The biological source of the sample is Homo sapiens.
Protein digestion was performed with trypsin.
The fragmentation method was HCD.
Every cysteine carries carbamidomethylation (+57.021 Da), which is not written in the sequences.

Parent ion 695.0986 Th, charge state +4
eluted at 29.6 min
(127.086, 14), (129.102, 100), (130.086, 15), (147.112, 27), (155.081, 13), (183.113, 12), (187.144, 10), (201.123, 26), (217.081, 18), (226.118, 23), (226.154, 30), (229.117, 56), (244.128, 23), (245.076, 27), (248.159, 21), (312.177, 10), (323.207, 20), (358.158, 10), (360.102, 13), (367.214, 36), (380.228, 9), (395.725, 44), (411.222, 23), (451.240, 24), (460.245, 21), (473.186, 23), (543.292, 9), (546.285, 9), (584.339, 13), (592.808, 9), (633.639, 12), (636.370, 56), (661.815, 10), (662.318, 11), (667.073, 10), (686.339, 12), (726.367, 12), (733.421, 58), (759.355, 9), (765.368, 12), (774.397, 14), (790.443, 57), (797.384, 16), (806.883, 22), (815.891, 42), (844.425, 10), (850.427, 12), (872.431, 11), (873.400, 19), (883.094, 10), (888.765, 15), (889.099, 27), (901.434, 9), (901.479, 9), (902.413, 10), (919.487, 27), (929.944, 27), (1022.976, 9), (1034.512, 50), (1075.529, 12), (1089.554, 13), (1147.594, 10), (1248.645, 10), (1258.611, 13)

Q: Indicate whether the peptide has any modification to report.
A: Reportable modification: yes; deamidation on N2.

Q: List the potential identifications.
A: LN(deam)EDKPKETKSEETLDEGPPKYTK - 99%

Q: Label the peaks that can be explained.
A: internal GP-CO at 127.086, y1-H2O at 129.102, y1-NH3 at 130.086, y1 at 147.112, internal GP at 155.081, a2 at 201.123, internal SE at 217.081, internal KP at 226.154, b2 at 229.117, internal DK at 244.128, internal N(deam)E at 245.076, y2 at 248.159, internal PPK at 323.207, b3 at 358.158, internal N(deam)ED at 360.102, y6^2 at 367.214, internal GPPK at 380.228, y7^2 at 395.725, y3 at 411.222, y8-H2O^2 at 451.240, y8^2 at 460.245, b4 at 473.186, internal PKETK at 584.339, b10^2 at 592.808, y5 at 636.370, y19^3 at 726.367, y6 at 733.421, b13^2 at 765.368, y7 at 790.443, y14^2 at 797.384, b14-H2O^2 at 806.883, b14^2 at 815.891, y22^3 at 850.427, b15^2 at 872.431, y23^3 at 888.765, y23^3 iso1 at 889.099, y8-H2O at 901.479, y8 at 919.487, b16^2 at 929.944, b18^2 at 1022.976, y9 at 1034.512, y10 at 1147.594, y11 at 1248.645

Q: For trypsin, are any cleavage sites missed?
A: Yes, 3: after K7, K10 and K21.